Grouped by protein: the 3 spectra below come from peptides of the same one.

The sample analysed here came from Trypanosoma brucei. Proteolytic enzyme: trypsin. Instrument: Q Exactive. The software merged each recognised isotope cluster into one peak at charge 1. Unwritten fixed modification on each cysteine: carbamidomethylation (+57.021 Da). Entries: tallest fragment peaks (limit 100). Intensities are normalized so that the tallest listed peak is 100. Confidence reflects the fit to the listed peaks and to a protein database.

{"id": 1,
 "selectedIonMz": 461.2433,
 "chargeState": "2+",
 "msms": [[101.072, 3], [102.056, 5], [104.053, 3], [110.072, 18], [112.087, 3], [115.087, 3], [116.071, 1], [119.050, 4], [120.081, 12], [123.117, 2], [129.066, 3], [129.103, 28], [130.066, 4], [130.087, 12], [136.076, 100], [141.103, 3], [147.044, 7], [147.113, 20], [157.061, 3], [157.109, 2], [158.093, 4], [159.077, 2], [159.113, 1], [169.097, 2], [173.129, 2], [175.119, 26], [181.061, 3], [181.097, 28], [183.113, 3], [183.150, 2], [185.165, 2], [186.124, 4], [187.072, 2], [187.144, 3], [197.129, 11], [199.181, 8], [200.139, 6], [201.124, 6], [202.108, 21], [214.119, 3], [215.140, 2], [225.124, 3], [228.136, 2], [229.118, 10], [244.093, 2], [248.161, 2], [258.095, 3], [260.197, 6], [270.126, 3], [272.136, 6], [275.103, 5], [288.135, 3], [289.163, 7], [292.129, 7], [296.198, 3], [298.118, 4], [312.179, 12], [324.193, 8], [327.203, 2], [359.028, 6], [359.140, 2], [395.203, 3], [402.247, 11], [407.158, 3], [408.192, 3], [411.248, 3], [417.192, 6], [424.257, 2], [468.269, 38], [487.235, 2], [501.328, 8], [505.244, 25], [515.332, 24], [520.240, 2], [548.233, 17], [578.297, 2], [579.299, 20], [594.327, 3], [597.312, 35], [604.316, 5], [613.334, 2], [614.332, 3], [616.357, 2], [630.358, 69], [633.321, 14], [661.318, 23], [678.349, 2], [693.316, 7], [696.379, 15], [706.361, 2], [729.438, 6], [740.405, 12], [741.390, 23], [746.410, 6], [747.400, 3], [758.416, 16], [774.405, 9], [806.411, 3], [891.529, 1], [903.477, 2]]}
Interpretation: YQDLINR
Match confidence: 99%
Peaks accounted for: 101.07 [Q immonium] | 112.09 [R-NH3 immonium] | 136.08 [Y immonium] | 157.11 [y1-H2O+] | 158.09 [y1-NH3+] | 175.12 [y1+] | 272.14 [y2-NH3+] | 275.10 [b2-NH3+] | 289.16 [y2+] | 292.13 [b2+] | 402.25 [y3+] | 407.16 [b3+] | 515.33 [y4+] | 520.24 [b4+] | 613.33 [y5-NH3+] | 630.36 [y5+] | 633.32 [b5+] | 740.41 [y6-H2O+] | 741.39 [y6-NH3+] | 758.42 [y6+]

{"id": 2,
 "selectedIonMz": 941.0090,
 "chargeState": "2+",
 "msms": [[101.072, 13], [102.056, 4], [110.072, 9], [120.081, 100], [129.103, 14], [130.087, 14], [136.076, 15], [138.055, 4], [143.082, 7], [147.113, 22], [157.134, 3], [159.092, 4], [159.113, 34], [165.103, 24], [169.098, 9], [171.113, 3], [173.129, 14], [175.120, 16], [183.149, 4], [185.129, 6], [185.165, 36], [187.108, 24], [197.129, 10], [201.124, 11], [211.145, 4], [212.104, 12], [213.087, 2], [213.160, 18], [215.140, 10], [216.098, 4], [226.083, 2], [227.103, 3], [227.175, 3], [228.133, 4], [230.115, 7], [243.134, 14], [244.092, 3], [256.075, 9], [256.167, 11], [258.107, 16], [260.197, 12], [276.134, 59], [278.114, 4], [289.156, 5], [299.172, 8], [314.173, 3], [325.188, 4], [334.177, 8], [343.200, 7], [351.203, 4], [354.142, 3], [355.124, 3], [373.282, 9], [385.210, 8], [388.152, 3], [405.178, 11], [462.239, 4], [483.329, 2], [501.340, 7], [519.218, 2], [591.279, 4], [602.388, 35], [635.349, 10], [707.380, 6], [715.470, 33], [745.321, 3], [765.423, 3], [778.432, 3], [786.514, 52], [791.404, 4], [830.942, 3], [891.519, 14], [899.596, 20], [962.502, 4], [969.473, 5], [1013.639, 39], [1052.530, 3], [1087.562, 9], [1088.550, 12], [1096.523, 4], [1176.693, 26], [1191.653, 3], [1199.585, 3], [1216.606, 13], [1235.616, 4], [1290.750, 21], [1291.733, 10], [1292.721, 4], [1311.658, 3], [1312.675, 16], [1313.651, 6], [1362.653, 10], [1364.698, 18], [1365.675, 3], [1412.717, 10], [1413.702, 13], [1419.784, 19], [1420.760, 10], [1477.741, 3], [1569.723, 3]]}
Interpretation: SVFQENYNLALTQLLK
Match confidence: 99%
Peaks accounted for: 101.07 [Q immonium] | 102.06 [E immonium] | 120.08 [F immonium] | 129.10 [y1-H2O+] | 130.09 [y1-NH3+] | 136.08 [Y immonium] | 147.11 [y1+] | 157.13 [internal-LA-CO] | 159.11 [a2+] | 169.10 [b2-H2O+] | 185.13 [internal-LA] | 187.11 [b2+] | 197.13 [internal-LT-H2O] | 212.10 [internal-TQ-H2O] | 215.14 [internal-LT] | 216.10 [internal-EN-CO] | 226.08 [internal-EN-H2O] | 227.18 [internal-LL] | 228.13 [internal-NL] | 230.12 [internal-TQ] | 244.09 [internal-EN] | 258.11 [internal-QE] | 260.20 [y2+] | 276.13 [internal-FQ] | 278.11 [internal-NY] | 299.17 [internal-NLA] | 325.19 [internal-LTQ-H2O] | 334.18 [b3+] | 343.20 [internal-LTQ] | 373.28 [y3+] | 405.18 [internal-FQE] | 462.24 [b4+] | 483.33 [y4-H2O+] | 501.34 [y4+] | 519.22 [internal-FQEN] | 591.28 [b5+] | 602.39 [y5+] | 715.47 [y6+] | 765.42 [y13-H2O++] | 786.51 [y7+] | 899.60 [y8+] | 1013.64 [y9+] | 1176.69 [y10+] | 1290.75 [y11+] | 1419.78 [y12+]

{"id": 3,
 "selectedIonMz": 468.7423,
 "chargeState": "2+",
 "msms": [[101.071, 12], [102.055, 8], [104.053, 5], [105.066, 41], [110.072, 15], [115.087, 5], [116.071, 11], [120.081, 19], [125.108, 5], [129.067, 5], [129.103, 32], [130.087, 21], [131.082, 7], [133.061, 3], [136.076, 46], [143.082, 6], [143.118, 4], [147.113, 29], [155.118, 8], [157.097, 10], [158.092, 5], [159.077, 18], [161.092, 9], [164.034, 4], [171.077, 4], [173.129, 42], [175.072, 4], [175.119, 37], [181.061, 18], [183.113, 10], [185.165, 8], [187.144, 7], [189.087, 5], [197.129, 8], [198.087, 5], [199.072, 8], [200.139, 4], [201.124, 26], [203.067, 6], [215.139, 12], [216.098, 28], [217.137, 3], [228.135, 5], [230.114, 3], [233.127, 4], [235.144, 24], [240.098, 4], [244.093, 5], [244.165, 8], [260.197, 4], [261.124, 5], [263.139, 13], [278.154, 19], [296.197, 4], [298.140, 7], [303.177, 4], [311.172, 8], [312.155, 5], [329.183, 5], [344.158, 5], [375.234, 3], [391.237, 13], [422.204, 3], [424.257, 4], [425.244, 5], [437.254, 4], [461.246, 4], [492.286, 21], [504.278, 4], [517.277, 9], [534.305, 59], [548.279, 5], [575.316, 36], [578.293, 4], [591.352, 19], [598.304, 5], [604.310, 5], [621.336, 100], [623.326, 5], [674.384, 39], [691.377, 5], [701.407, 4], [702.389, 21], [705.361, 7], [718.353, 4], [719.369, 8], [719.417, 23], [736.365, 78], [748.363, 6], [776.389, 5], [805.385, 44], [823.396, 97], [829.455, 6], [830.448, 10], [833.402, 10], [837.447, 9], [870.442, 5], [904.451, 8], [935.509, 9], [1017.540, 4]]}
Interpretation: LSDSPYVR
Match confidence: 99%
Peaks accounted for: 136.08 [Y immonium] | 158.09 [y1-NH3+] | 173.13 [a2+] | 175.07 [internal-SD-CO] | 175.12 [y1+] | 183.11 [b2-H2O+] | 201.12 [b2+] | 203.07 [internal-SD] | 233.13 [internal-PY-CO] | 235.14 [internal-YV-CO] | 261.12 [internal-PY] | 263.14 [internal-YV] | 298.14 [b3-H2O+] | 311.17 [y5++] | 437.25 [y3+] | 517.28 [y4-NH3+] | 534.31 [y4+] | 604.31 [y5-NH3+] | 621.34 [y5+] | 718.35 [y6-H2O+] | 736.37 [y6+] | 805.39 [y7-H2O+] | 823.40 [y7+]

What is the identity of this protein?
NAD-specific glutamate dehydrogenase (Tb09.160.4310, Q38EX6).

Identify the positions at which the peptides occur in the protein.
LSDSPYVR (60-67), YQDLINR (190-196), SVFQENYNLALTQLLK (492-507).

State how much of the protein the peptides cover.
In residues: 31 of 992, or 3%.